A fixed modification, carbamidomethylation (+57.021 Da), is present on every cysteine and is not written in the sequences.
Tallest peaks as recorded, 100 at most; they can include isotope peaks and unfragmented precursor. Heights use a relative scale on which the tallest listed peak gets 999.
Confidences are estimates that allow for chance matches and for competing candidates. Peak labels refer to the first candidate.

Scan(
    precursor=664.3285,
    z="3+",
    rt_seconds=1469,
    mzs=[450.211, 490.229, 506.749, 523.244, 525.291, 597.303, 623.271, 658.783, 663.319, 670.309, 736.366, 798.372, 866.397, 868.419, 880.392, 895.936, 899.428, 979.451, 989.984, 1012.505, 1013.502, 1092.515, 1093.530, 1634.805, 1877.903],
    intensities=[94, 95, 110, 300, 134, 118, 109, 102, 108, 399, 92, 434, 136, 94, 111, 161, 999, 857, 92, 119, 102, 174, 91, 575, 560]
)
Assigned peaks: 523.24 y4, 670.31 y5, 798.37 y6, 899.43 y7, 450.21 y7++, 1012.51 y8, 506.75 y8++, 1634.81 y14, 895.94 y16++, 1877.90 y17, 880.39 b9, 979.45 b10, 490.23 b10++, 1092.52 b11, 597.30 b12++, 1013.50 y8 13C
Putative IDs:
- (+42.01)-ASGVGVHDDVITQFNDFK: firm, 99%
PTMs: acetylation on the N-terminus; Error: +10.3 ppm; Matched intensity: 84%; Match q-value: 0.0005; Observed mass: 1989.964 Da; Residues whose order the peaks leave open: G3-V4, G5-D9, N15-K18

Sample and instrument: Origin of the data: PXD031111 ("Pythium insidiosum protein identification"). Derived from Pythium sp. PV So7. Sample details: strain: Pi-S; material: cell-free culture filtrate; medium: Sabouraud dextrose broth; time: 7 days; treatment: 37 °C (body temperature). Proteins were subjected to digestion with trypsin. Recorded on Bruker Daltonics micrOTOF series.